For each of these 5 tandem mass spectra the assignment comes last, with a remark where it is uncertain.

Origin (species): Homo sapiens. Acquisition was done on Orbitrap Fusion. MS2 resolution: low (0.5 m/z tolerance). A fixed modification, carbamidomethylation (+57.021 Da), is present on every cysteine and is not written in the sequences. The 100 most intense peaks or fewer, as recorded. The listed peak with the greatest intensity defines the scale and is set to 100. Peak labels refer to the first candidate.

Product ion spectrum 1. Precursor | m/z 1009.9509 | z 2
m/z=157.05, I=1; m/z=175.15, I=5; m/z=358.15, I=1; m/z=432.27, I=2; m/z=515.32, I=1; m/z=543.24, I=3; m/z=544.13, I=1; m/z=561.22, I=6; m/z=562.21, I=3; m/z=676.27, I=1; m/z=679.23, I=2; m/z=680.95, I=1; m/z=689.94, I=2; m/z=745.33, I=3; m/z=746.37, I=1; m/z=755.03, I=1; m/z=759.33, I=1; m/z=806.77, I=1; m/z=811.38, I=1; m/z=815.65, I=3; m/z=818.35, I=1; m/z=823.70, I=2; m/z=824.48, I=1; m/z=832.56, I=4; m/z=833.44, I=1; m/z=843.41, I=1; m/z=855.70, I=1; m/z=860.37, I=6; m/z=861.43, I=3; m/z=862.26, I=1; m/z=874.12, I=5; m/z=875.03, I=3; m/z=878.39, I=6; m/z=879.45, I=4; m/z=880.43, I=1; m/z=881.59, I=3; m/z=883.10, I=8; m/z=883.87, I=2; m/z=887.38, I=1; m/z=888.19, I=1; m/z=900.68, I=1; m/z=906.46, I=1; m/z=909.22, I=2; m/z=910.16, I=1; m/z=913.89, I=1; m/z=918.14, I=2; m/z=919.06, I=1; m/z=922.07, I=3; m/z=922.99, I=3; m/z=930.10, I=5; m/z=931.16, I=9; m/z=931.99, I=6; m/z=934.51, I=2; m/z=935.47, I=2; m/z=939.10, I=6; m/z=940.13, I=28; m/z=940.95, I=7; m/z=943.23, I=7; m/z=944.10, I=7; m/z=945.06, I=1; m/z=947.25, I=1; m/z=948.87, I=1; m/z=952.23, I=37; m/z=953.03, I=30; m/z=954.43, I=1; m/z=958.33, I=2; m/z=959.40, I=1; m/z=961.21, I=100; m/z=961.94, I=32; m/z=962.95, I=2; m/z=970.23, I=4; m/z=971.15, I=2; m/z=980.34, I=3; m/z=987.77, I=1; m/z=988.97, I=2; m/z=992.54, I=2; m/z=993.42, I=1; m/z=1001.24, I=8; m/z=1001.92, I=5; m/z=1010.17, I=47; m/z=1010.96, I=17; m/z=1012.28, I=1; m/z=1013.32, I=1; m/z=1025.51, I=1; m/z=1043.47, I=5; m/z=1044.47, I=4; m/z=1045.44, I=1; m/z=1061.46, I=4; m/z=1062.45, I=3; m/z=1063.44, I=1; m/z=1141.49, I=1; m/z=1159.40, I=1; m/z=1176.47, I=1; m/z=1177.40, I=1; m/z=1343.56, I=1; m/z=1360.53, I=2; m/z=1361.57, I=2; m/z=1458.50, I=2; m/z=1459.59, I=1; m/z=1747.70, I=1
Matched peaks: 175.15: y1, 561.22: y4, 1061.46: y8, 881.59: y13²⁺, 958.33: b8, 1458.50: b12, 543.24: y4-H2O, 1043.47: y8-H2O, 832.56: y13-H3PO4²⁺, 745.33: b7-H3PO4, 860.37: b8-H3PO4, 940.13: b8-H2O, 1360.53: b12-H3PO4, 874.12: b15-H3PO4²⁺, 961.21: parent-H3PO4²⁺, 1001.24: parent-H2O²⁺, 562.21: y4 iso1, 746.37: b7-H3PO4 iso1, 861.43: b8-H3PO4 iso1, 940.95: b8-H2O iso1, 959.40: b8 iso1, 1062.45: y8 iso1, 1361.57: b12-H3PO4 iso1, 1459.59: b12 iso1
Candidates, best first:
1) AGETRFT(ph)DTRKDEQER (80%)
2) AGET(ph)RFTDTRKDEQER (10%)
3) AGETRFTDT(ph)RKDEQER (5%)
The peaks do not settle the modification site.
Organism: Homo sapiens

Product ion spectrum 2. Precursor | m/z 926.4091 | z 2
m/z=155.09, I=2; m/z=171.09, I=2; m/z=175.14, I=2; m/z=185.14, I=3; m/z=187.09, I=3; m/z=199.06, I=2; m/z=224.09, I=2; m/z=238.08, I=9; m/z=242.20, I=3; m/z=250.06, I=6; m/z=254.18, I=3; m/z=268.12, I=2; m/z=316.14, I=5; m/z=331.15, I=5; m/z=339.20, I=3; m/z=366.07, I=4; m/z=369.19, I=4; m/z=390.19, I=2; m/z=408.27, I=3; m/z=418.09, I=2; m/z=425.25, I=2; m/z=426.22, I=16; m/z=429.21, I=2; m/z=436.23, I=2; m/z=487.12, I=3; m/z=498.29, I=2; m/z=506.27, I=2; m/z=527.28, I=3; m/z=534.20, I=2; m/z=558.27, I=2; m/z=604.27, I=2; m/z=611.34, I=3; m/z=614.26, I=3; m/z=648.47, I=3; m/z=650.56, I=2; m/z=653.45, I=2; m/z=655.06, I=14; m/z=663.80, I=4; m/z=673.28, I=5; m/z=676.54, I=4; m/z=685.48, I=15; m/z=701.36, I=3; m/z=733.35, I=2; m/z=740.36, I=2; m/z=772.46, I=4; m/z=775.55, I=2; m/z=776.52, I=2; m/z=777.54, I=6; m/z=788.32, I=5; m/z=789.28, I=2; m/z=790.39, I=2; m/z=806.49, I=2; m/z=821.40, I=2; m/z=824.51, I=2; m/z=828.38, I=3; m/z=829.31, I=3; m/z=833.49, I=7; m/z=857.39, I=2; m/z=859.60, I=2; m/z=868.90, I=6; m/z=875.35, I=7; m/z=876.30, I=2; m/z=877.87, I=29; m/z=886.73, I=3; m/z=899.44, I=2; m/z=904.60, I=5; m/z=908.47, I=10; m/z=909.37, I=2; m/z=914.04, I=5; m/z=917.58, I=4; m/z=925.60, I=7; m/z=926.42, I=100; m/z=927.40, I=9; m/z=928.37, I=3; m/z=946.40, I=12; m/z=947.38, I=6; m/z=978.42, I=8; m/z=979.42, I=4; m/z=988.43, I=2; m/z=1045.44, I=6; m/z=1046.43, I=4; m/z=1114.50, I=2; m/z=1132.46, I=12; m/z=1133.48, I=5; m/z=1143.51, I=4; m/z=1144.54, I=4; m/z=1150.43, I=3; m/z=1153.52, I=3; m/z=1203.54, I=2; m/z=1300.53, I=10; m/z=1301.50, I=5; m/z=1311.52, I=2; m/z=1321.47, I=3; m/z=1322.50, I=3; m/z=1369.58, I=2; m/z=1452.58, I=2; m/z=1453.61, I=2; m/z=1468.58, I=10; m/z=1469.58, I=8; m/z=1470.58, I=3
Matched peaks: 155.09: y1, 242.20: y2, 426.22: y4, 527.28: y5, 614.26: y6, 701.36: y7, 788.32: y8, 875.35: y9, 946.40: y10, 1045.44: y11, 1132.46: y12, 1203.54: y13, 1300.53: y14, 833.49: y17²⁺, 868.90: y18²⁺, 187.09: b2, 224.09: y2-H2O, 857.39: y9-H2O, 1114.50: y12-H2O, 1369.58: y15-H3PO4, 685.48: y15-H3PO4²⁺, 534.20: b5-H2O, 877.87: parent-H3PO4²⁺, 917.58: parent-H2O²⁺, 876.30: y9 iso1, 947.38: y10 iso1, 1301.50: y14 iso1
Candidates, best first:
1) DAPTS(ph)PASVASSSSTPSSK(+8) (95%)
2) DAPT(ph)SPASVASSSSTPSSK(+8) (5%)
The peaks do not settle the modification site.
Mods: phosphorylation on S5 and a heavy SILAC label on K19; Formula: C65[13C]6H119N18[15N]2O35P; Error: +0.5 ppm; Organism: Homo sapiens

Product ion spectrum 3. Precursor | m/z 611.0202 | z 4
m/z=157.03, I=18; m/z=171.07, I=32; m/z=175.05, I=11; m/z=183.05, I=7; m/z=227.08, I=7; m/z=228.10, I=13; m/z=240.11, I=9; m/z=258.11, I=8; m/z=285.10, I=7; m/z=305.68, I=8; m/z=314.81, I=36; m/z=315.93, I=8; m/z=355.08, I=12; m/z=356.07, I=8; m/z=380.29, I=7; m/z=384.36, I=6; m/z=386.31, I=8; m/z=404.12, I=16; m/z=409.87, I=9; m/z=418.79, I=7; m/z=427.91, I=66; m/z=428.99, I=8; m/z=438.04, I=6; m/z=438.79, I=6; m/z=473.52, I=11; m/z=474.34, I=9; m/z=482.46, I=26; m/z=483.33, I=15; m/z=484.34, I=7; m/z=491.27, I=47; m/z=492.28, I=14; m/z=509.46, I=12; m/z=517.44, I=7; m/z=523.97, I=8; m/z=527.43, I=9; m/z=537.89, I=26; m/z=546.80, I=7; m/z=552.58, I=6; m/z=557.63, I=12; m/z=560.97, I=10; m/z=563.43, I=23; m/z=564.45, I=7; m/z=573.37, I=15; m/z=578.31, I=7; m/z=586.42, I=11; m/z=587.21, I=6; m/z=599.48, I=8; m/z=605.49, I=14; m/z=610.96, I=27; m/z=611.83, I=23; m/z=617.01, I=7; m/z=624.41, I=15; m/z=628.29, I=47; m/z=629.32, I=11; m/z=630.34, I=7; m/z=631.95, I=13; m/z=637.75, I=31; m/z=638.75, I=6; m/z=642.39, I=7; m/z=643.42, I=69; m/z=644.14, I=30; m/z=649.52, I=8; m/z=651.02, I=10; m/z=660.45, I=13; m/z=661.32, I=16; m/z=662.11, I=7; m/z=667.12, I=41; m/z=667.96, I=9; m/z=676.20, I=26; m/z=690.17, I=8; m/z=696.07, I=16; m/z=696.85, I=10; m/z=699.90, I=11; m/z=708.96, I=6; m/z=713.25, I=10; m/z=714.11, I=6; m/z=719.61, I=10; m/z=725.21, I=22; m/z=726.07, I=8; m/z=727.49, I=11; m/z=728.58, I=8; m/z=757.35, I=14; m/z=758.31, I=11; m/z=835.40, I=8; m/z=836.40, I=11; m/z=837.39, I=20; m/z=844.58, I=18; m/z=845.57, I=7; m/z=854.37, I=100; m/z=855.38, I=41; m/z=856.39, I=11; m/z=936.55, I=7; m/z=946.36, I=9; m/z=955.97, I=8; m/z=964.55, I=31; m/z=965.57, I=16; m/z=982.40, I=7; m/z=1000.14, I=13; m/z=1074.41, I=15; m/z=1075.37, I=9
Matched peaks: 175.05: y1, 404.12: y4, 491.27: y5, 628.29: y6, 314.81: y6²⁺, 757.35: y7, 854.37: y8, 427.91: y8²⁺, 982.40: y9, 527.43: y10²⁺, 649.52: y12²⁺, 727.49: y13²⁺, 844.58: y15²⁺, 676.20: y19³⁺, 171.07: b2, 258.11: b3, 637.75: b13²⁺, 157.03: y1-H2O, 837.39: y8-NH3, 964.55: y19-H3PO4²⁺, 643.42: y19-H3PO4³⁺, 1000.14: y20-H3PO4²⁺, 667.12: y20-H3PO4³⁺, 240.11: b3-H2O, 523.97: b12-H3PO4²⁺, 492.28: y5 iso1, 629.32: y6 iso1, 855.38: y8 iso1
Candidates, best first:
1) GLSSAGGGS(ph)PHREDAQPEHSASAR (90%)
2) GLSS(ph)AGGGSPHREDAQPEHSASAR (5%)
The peaks do not settle the modification site.
Mods: phosphorylation on S9; Formula: C94H150N35O40P; Error: +0.0 ppm; Organism: Homo sapiens

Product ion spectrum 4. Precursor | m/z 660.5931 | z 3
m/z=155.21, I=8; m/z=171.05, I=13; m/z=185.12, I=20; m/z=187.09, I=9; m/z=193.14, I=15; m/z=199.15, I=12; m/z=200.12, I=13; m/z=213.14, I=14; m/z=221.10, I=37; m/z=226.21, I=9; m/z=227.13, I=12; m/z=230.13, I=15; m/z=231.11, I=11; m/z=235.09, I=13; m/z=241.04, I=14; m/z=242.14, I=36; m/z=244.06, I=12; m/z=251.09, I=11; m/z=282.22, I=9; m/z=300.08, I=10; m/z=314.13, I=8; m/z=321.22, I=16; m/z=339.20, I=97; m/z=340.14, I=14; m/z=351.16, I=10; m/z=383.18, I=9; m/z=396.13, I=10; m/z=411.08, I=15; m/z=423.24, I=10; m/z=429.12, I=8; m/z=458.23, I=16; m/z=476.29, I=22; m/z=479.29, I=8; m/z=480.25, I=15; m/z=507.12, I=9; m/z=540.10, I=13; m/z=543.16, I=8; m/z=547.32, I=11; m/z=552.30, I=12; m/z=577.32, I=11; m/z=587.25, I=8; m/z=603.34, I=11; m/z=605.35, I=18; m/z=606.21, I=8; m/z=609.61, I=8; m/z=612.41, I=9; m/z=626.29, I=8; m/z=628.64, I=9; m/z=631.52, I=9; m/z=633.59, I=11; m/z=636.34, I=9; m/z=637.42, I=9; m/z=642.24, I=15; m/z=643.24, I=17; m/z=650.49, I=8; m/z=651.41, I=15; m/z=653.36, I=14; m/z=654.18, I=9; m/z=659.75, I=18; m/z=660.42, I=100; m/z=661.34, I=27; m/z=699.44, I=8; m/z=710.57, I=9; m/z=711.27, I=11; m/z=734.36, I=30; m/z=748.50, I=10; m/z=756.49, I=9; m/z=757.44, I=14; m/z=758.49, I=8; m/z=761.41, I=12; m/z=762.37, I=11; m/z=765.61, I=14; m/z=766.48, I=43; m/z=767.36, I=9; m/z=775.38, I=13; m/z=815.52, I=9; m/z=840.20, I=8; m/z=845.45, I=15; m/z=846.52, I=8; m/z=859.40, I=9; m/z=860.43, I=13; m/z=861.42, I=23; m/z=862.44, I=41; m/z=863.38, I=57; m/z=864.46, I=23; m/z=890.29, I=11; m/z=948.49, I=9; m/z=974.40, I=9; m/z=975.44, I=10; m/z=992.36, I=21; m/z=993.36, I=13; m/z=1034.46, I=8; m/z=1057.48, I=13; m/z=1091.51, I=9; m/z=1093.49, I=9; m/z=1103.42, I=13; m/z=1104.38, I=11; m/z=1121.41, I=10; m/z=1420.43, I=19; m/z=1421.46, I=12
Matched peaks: 155.21: y1, 242.14: y2, 339.20: y3, 476.29: y4, 605.35: y5, 734.36: y6, 863.38: y7, 992.36: y8, 1121.41: y9, 221.10: b2, 577.32: b5, 321.22: y3-H2O, 458.23: y4-H2O, 193.14: a2, 606.21: y5 iso1, 993.36: y8 iso1
Candidates, best first:
1) YGLQDS(ph)DEEEEEHPSK(+8) (99%)
Mods: phosphorylation on S6 and a heavy SILAC label on K16; Formula: C72[13C]6H115N18[15N]2O38P; Error: +0.7 ppm; Organism: Homo sapiens

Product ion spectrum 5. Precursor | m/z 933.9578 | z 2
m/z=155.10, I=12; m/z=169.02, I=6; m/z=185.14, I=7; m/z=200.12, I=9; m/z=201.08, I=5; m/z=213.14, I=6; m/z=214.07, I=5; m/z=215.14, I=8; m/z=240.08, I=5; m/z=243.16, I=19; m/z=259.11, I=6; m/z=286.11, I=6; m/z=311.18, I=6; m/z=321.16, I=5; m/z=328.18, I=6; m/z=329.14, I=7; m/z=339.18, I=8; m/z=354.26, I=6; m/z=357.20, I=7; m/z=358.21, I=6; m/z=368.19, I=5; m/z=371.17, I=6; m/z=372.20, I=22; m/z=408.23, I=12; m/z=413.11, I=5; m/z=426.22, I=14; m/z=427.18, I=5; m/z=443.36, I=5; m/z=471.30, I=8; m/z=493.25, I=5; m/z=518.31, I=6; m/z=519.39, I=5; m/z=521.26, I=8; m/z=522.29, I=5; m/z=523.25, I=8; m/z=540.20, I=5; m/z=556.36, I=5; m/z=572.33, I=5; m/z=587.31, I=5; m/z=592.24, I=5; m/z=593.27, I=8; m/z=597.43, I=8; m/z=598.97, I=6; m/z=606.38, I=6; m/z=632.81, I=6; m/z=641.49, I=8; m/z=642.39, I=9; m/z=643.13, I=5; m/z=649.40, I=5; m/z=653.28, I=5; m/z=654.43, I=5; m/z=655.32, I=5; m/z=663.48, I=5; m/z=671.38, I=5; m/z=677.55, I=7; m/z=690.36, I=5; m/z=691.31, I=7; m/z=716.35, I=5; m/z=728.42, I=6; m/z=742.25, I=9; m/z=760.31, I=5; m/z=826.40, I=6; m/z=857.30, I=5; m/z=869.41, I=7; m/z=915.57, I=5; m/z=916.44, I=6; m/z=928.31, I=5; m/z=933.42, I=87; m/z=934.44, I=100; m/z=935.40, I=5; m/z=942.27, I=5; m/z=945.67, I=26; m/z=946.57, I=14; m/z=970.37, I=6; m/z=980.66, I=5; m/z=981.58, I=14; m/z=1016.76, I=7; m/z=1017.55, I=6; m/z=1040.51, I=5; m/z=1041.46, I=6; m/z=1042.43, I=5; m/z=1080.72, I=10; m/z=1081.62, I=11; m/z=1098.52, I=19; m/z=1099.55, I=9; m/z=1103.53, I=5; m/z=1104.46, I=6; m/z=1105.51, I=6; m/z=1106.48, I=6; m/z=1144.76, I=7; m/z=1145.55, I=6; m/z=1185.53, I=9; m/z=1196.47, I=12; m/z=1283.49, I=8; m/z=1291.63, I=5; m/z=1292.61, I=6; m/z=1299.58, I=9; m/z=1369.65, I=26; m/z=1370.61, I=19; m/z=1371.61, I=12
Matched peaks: 155.10: y1, 339.18: y3, 642.39: y5, 826.40: y7, 970.37: y9, 1099.55: y10, 1196.47: y11, 598.97: y11²⁺, 1283.49: y12, 243.16: b2, 372.20: b3, 471.30: b4, 671.38: b6, 1041.46: b10, 408.23: y4-H3PO4, 728.42: y7-H3PO4, 1098.52: y11-H3PO4, 354.26: b3-H2O, 653.28: b6-H2O, 215.14: a2, 443.36: a4, 556.36: a5, 1042.43: b10 iso1
Candidates, best first:
1) IEEVLSPEGSPSK(+8)S(ph)PSK(+8) (70%)
2) IEEVLSPEGSPS(ph)K(+8)SPSK(+8) (15%)
3) IEEVLSPEGS(ph)PSK(+8)SPSK(+8) (10%)
The peaks do not settle the modification site.
Organism: Homo sapiens